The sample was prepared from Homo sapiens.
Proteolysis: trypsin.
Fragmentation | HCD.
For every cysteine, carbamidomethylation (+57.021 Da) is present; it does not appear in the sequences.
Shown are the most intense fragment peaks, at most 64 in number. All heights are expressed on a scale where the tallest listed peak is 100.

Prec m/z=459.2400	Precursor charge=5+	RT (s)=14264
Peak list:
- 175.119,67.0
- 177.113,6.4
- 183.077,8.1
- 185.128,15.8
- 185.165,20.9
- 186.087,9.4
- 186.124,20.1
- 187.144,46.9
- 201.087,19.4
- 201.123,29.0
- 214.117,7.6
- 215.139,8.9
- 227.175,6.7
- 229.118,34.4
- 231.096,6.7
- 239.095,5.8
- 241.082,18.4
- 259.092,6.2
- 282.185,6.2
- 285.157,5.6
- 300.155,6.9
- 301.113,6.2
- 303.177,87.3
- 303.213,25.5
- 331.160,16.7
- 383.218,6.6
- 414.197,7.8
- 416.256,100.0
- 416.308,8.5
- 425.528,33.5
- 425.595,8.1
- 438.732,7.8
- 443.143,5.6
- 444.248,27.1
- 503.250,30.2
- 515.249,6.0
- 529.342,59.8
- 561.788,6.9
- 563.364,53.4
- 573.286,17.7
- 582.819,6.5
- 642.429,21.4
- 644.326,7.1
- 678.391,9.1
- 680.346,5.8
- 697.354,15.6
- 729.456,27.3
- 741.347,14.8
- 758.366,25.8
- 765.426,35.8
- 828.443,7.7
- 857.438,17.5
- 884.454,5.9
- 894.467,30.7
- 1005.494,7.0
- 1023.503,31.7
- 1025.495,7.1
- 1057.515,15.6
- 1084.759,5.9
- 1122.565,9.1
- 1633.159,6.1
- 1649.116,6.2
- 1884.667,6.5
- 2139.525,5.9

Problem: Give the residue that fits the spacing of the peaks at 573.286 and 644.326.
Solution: For a gap of 71.040, the match is alanine (A), with residue mass 71.037.

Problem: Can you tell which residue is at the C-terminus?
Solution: Arginine, written R.

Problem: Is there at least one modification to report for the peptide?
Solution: No, there is none to report.

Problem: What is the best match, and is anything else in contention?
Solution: KSDLEANVEALVEESSFLRR (0.99)

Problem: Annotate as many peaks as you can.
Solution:
* 175.119 = y1
* 285.157 = internal ANV
* 300.155 = internal VEA
* 331.160 = b3
* 383.218 = y6 2+
* 414.197 = internal EANV
* 438.732 = y7-H2O 2+
* 444.248 = b4
* 503.250 = y8-H2O 2+
* 561.788 = y9 2+
* 573.286 = b5
* 644.326 = b6
* 678.391 = y5
* 741.347 = b7-NH3
* 758.366 = b7
* 765.426 = y6
* 857.438 = b8
* 894.467 = y7
* 1005.494 = y8-H2O
* 1023.503 = y8
* 1057.515 = b10

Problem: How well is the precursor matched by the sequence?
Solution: The calculated m/z comes out at 459.2424, for an error of -5.3 ppm.

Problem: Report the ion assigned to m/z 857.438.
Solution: Peak at m/z 857.438, assigned b8: the first 8 residues (KSDLEANV), charge 1+.

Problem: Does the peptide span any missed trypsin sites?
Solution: 2: after K1 and R19.